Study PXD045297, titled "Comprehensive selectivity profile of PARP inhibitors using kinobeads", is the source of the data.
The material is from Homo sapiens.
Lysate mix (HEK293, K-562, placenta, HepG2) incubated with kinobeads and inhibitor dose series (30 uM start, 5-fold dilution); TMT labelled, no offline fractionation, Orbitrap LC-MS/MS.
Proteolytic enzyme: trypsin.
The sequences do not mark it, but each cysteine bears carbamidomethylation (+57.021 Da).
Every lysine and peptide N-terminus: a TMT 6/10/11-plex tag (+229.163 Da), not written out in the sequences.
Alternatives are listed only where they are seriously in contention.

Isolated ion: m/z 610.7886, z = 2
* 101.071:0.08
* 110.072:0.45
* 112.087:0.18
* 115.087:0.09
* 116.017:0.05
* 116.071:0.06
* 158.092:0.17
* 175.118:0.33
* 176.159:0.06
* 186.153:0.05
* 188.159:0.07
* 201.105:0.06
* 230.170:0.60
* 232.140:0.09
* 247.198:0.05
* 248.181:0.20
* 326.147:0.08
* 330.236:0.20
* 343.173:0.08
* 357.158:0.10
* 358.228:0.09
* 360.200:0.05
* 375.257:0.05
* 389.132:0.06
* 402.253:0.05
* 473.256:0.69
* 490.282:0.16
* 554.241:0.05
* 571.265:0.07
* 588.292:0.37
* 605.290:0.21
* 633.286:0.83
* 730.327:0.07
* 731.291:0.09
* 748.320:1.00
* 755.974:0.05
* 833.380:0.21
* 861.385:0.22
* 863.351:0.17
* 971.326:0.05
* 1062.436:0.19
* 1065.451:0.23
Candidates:
1. QDCPMQGR 99%
Precursor mass error: -1.2 ppm; Bonds covered: 7 of 7; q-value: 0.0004; Taxon: Homo sapiens
Fragment annotation:
101.071 → immonium Q
112.087 → immonium R-NH3
158.092 → y1-NH3
175.118 → y1
230.170 → tag ion
232.140 → y2
330.236 → a1
343.173 → y3-NH3
357.158 → int PMQ
358.228 → b1
360.200 → y3
389.132 → int CPM
473.256 → b2
571.265 → y5-NH3
588.292 → y5
605.290 → a3
633.286 → b3
730.327 → b4
731.291 → y6-NH3
748.320 → y6
833.380 → a5
861.385 → b5
863.351 → y7